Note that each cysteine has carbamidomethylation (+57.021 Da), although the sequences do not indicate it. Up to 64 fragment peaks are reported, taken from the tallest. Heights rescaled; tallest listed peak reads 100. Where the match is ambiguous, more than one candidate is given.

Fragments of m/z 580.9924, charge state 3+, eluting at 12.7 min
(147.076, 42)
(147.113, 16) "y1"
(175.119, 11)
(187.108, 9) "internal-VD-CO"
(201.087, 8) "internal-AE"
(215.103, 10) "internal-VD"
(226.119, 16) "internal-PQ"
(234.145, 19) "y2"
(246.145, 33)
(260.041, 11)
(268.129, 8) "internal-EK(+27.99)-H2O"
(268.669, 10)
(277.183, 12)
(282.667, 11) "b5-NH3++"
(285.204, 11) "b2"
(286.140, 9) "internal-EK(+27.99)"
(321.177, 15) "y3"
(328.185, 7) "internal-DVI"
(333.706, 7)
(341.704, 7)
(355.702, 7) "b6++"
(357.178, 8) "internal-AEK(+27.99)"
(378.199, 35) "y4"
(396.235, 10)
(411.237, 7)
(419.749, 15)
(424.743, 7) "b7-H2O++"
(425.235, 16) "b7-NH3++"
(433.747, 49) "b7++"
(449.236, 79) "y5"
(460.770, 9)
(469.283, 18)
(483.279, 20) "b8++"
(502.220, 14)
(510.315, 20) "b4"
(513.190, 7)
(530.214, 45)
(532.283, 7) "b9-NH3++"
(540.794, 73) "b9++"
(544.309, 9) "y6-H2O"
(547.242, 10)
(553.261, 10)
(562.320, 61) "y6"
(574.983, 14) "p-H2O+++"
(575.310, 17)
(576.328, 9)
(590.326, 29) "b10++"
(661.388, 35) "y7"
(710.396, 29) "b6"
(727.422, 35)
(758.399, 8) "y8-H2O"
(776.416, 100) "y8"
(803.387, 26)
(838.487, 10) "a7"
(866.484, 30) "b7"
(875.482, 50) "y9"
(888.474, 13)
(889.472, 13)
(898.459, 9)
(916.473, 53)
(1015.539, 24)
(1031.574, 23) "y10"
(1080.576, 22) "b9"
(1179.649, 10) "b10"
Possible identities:
1. RKPQAEK(+27.99)VDVIAGSSK, very likely
PTMs: formylation on K7; Precursor error: +1.4 ppm; Share of listed intensity explained: 65%; Measured neutral mass: 1739.955 Da; Residues the ladder does not order: R1-K2, P3-Q4, A5-E6

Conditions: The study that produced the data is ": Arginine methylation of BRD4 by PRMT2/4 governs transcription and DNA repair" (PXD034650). Sample from Homo sapiens. The sample: strain: HEK293T; material: Myc-BRD4 immunoprecipitate gel band; genotype: overexpression of Myc-BRD4. Cleavage enzyme: trypsin. Which instrument and fragmentation? Orbitrap Fusion Lumos and HCD.